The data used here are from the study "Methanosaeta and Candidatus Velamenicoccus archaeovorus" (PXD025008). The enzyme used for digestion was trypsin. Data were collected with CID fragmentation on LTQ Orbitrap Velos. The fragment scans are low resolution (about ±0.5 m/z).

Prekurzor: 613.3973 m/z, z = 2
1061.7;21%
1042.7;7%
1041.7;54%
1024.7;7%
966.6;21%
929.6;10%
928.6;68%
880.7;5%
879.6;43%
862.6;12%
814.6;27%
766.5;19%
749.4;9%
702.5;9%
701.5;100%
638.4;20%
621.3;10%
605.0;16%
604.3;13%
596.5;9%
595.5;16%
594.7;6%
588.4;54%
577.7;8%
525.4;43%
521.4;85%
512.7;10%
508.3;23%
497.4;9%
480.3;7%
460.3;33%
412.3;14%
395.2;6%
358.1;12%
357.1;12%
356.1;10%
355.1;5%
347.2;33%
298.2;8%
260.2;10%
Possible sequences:
1) AIINLLQLSIK (0.99)
Monoisotopic mass: 1224.7806 Da
Precursor mass error: -0.4 ppm
Matched intensity: 85%
Cleavages seen: 8 of 10
Order taken from the database: A1-I2, I10-K11
Ion assignments: y2 = 260.2, b3 = 298.2, y3 = 347.2, b4-17 = 395.2, b4 = 412.3, y4 = 460.3, a5 = 497.4, b5-17 = 508.3, y9^2+ = 521.4, b5 = 525.4, y5 = 588.4, prec-18^2+ = 604.3, b6 = 638.4, y6 = 701.5, y6 13C = 702.5, b7 = 766.5, y7 = 814.6, b8-17 = 862.6, b8 = 879.6, b8 13C = 880.7, y8 = 928.6, y8 13C = 929.6, b9 = 966.6, y9-17 = 1024.7, y9 = 1041.7, y9 13C = 1042.7, b10-18 = 1061.7